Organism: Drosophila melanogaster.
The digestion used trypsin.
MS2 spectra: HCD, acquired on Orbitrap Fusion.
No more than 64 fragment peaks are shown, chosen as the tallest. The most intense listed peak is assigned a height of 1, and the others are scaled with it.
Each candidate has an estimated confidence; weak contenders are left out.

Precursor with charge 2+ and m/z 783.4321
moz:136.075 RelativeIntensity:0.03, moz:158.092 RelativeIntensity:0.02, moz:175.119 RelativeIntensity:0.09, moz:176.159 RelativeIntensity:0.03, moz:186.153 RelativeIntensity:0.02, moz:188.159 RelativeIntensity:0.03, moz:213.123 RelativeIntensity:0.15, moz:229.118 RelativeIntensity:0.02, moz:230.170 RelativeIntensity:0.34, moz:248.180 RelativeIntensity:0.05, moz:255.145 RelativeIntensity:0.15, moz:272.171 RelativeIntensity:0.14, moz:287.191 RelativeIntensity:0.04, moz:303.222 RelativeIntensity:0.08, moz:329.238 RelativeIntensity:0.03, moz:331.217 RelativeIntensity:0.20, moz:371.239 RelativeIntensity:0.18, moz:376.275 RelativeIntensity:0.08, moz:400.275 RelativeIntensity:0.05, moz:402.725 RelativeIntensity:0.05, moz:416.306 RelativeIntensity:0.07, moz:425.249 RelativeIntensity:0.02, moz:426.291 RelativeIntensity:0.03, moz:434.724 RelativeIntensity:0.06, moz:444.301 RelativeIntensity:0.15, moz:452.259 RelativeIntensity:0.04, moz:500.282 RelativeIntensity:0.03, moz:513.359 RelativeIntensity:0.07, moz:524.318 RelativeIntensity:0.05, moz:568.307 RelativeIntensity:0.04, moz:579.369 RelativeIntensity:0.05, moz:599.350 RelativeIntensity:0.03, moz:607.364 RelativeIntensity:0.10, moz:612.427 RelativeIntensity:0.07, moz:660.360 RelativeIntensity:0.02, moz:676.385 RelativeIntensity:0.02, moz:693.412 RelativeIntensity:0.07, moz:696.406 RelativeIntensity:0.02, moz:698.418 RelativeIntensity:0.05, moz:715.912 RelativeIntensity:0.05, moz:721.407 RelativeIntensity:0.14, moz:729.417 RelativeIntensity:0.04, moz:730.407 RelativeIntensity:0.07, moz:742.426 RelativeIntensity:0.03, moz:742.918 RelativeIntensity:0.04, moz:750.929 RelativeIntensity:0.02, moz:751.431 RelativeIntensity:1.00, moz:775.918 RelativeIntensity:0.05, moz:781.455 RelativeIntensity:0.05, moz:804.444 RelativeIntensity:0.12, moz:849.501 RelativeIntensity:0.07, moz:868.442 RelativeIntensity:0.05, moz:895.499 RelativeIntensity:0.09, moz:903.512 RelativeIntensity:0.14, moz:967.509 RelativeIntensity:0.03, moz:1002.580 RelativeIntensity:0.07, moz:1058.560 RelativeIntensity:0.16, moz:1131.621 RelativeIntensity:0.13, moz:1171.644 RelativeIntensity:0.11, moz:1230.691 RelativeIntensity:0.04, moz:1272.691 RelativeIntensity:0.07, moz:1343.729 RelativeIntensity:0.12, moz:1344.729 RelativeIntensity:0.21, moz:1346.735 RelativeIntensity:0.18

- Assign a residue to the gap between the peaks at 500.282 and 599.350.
  The residue matching the gap of 99.068 is valine (V), residue mass 99.068.

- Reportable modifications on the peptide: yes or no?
  Yes. To report: a TMT 6/10/11-plex tag on the N-terminus and oxidation on M5.

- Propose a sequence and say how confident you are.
  [TMT6plex]-TIYNM[Oxidation]VVEVPR, firm, 99%

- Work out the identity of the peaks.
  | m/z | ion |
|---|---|
| 136.075 | immonium Y |
| 158.092 | y1-NH3 |
| 175.119 | y1 |
| 230.170 | intact tag |
| 255.145 | y2-NH3 |
| 272.171 | y2 |
| 303.222 | a1 |
| 331.217 | b1 |
| 371.239 | y3 |
| 416.306 | a2 |
| 426.291 | b2-H2O |
| 444.301 | b2 |
| 500.282 | y4 |
| 579.369 | a3 |
| 599.350 | y5 |
| 607.364 | b3 |
| 693.412 | a4 |
| 698.418 | y6 |
| 721.407 | b4 |
| 751.431 | parent-CH4SO²⁺ |
| 781.455 | y7-CH4SO |
| 804.444 | b5-CH4SO |
| 868.442 | b5 |
| 895.499 | y8-CH4SO |
| 903.512 | b6-CH4SO |
| 967.509 | b6 |
| 1002.580 | b7-CH4SO |
| 1058.560 | y9-CH4SO |
| 1131.621 | b8-CH4SO |
| 1171.644 | y10-CH4SO |
| 1230.691 | b9-CH4SO |

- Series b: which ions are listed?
  b1, b2, b3, b4, b5 and b6.

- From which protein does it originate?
  Inorganic pyrophosphatase (Nurf-38, O77460), residues 92 to 102 (not unique: other genes encoding it, 2).

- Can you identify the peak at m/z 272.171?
  You are looking at y2 at m/z 272.171, which corresponds to the last 2 residues (PR), charge 1+.